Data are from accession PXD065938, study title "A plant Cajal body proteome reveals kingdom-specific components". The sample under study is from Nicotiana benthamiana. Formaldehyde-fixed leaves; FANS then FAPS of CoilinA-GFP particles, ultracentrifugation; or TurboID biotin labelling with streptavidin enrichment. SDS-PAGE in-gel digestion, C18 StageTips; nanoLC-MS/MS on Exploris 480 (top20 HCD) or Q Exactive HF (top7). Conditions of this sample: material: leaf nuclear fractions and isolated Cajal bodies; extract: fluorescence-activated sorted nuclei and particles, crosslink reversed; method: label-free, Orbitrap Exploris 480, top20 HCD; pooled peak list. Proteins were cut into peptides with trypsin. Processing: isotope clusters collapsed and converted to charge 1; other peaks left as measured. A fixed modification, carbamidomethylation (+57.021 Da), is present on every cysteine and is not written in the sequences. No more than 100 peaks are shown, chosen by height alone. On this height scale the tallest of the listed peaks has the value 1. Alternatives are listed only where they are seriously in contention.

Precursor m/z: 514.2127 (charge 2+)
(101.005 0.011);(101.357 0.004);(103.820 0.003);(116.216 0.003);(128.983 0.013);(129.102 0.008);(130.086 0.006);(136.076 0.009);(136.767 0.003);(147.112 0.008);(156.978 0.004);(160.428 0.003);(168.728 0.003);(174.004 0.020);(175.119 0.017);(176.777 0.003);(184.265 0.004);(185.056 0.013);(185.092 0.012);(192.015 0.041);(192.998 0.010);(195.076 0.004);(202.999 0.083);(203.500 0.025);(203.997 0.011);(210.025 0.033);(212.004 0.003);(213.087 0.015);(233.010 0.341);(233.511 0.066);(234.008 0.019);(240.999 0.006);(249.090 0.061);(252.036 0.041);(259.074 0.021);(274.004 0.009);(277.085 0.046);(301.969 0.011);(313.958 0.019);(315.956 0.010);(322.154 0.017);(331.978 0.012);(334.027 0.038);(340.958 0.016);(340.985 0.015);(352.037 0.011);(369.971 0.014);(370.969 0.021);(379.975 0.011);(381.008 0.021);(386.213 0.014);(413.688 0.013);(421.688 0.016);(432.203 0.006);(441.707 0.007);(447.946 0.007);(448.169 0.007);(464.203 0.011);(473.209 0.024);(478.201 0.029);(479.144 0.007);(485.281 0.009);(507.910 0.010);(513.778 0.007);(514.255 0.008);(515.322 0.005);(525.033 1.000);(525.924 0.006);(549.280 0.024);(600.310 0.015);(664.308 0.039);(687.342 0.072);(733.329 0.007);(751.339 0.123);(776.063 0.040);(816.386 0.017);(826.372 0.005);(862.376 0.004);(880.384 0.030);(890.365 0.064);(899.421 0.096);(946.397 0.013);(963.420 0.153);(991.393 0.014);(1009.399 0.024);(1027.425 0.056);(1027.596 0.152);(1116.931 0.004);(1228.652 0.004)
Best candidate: M(ox)ESDVQM(ox)R (90%)
Modified residues: oxidation on M1 and oxidation on M7 | Calculated monoisotopic mass: 1026.4110 Da | Intensity explained: 16% | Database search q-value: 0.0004 | Stretches of unproven order: V5-Q6
Annotated peaks:
175.119 → y1
213.087 → b2-CH4SO
249.090 → a2
259.074 → b2-H2O
277.085 → b2
322.154 → y2
386.213 → y3-CH4SO
432.203 → y3-H2O
479.144 → b4
485.281 → y4-CH4SO
549.280 → y4
600.310 → y5-CH4SO
664.308 → y5
687.342 → y6-CH4SO
733.329 → y6-H2O
751.339 → y6
816.386 → y7-CH4SO
862.376 → y7-H2O
880.384 → y7